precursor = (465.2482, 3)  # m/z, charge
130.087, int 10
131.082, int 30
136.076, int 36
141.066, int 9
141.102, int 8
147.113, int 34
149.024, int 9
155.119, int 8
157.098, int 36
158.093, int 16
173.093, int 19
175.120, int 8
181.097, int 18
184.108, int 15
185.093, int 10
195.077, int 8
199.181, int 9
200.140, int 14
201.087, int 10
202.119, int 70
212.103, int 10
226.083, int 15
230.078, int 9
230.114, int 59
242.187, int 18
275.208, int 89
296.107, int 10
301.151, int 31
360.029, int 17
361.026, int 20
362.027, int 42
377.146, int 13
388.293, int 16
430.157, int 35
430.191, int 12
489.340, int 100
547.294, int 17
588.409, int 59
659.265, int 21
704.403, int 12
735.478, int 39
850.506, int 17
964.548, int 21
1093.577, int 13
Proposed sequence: (+57.02)-TAAENDFVTLKK (leaning)
Measured neutral mass: 1392.723 Da
Peak assignments: 130.087 (y1-NH3) | 131.082 (a1) | 147.113 (y1) | 173.093 (internal-AE-CO) | 201.087 (internal-AE) | 202.119 (a2) | 212.103 (b2-H2O) | 230.078 (internal-ND) | 230.114 (b2) | 242.187 (internal-LK) | 275.208 (y2) | 301.151 (b3) | 377.146 (internal-NDF) | 388.293 (y3) | 430.157 (internal-AEND) | 430.191 (b4) | 489.340 (y4) | 547.294 (y9^2+) | 588.409 (y5) | 659.265 (b6) | 735.478 (y6) | 850.506 (y7) | 964.548 (y8)

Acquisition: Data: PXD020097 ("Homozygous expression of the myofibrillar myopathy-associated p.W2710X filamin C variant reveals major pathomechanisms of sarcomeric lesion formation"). Material from Mus musculus was analysed. Conditions of this sample: material: soleus muscle fiber sarcoplasm, laser-microdissected; extract: tryptic digest. The proteins underwent trypsin digestion. The mass spectrometer was Q Exactive.